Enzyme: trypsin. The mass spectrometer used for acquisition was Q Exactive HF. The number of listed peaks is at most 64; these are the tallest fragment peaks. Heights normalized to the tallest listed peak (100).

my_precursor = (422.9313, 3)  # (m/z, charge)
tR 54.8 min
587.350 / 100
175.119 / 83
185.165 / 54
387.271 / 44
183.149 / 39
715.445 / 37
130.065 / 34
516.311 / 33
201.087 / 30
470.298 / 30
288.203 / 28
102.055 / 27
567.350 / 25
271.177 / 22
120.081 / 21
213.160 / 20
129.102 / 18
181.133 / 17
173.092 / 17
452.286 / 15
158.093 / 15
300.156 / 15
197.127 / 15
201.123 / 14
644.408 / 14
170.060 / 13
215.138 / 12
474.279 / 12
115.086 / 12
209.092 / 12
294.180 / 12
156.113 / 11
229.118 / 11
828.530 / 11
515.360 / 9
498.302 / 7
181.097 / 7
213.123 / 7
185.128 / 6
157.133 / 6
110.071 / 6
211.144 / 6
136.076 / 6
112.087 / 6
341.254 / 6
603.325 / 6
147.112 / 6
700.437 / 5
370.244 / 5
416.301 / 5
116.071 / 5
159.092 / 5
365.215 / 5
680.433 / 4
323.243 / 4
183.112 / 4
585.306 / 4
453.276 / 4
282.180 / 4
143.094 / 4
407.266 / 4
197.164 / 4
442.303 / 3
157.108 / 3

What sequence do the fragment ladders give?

Neutral precursor mass: 1265.772 Da, from m/z 422.9313 at charge 3+.

y-ion ladder, read starting at the C-terminus, from H2O plus a proton (19.018):
y1 175.119: +156.101 = R
y2 288.203: +113.084 = L/I
y3 387.271: +99.068 = V
y4 516.311: +129.040 = E
y5 587.350: +71.039 = A
y6 700.437: +113.087 = L/I
From the final y ion to the whole peptide (MH+): 566.34 = a stretch that the mass alone does not identify

b ions in order from the N-terminus, measured from a proton (1.007):
b? 341.254: +340.247 = a stretch that the mass alone does not identify
b? 470.298: +129.044 = E
b? 567.350: +97.052 = P
b? 680.433: +113.083 = L/I

Result: <gap 340.247>EPLAEVLR, incomplete where a mass is shown. Leu and Ile weigh the same, so both are written L.

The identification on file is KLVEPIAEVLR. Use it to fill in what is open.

- KLV: calculated 340.247, observed 340.247
The peptide's calculated mass is 1265.771 Da.

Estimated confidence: 99%
Ion assignments:
y1	175.119
y2	288.203
y3	387.271
y4	516.311
y5	587.350
y5 2+	294.180
y6	700.437
b3	341.254
b4	470.298
b5	567.350
b6	680.433
y1-H2O	157.108
y1-NH3	158.093
y2-NH3	271.177
y3-NH3	370.244
y4-H2O	498.302
b3-H2O	323.243
b4-H2O	452.286
a4	442.303
int. IA-CO	157.133
int. AE-CO	173.092
int. PI-CO	183.149
int. IA	185.128
int. LV-CO	185.165
int. AE	201.087
int. VE-CO	201.123
int. PI	211.144
int. LV	213.160
int. VE	229.118
int. PIA	282.180
int. AEV	300.156
imm(E)	102.055
imm(R-NH3)	112.087